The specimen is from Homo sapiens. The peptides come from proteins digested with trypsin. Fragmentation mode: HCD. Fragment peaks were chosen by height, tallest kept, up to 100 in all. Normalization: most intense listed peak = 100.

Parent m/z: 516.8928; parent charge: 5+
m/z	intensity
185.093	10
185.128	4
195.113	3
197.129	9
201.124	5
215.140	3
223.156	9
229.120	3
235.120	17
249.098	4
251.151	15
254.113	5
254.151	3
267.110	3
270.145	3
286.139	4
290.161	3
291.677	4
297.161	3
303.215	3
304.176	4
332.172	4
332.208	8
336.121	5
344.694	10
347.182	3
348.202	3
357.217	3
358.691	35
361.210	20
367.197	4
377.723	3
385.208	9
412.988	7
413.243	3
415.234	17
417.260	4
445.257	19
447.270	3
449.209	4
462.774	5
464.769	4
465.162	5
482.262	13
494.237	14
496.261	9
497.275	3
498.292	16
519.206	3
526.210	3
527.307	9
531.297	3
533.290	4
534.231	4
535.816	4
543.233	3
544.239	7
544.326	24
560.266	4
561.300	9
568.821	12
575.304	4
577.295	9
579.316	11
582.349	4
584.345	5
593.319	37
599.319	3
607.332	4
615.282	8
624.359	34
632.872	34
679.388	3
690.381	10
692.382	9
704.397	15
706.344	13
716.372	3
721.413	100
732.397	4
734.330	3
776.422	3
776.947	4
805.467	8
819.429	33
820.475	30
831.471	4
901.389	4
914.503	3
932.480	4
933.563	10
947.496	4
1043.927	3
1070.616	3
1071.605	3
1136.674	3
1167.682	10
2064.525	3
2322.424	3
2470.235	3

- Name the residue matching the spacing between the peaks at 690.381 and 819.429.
  The observed gap, 129.048, agrees with the residue mass of glutamate (E), 129.043.

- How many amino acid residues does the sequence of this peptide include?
  The peptide has 23 residues.

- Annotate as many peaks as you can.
  y2 303.215
y4 527.307
y5 624.359
y6 721.413
y6^2 361.210
y7 820.475
y8 933.563
y9 1070.616
y9^2 535.816
y10 1167.682
y10^2 584.345
y11^2 632.872
y19^3 704.397
b6 690.381
b7 819.429
y5-NH3 607.332
b8-H2O 914.503
b11-H2O^2 593.319
internal PS 185.093
internal PP 195.113
internal VP 197.129
internal SL 201.124
internal HL-CO 223.156
internal LD 229.120
internal PH 235.120
internal HL 251.151
internal LDG 286.139
internal PPH 332.172
internal DGY 336.121
internal PHL 348.202
internal KLD 357.217
internal LPSS 385.208
internal LPPH 445.257
internal PHLV 447.270
internal DGYE 465.162
internal PSSLP 482.262
internal PPHLV 544.326
internal PPSHR 575.304
internal PSSLPP 579.316

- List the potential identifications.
  IKLDGYELPSSLPPHLVPPSHRK
ID confidence: 0.99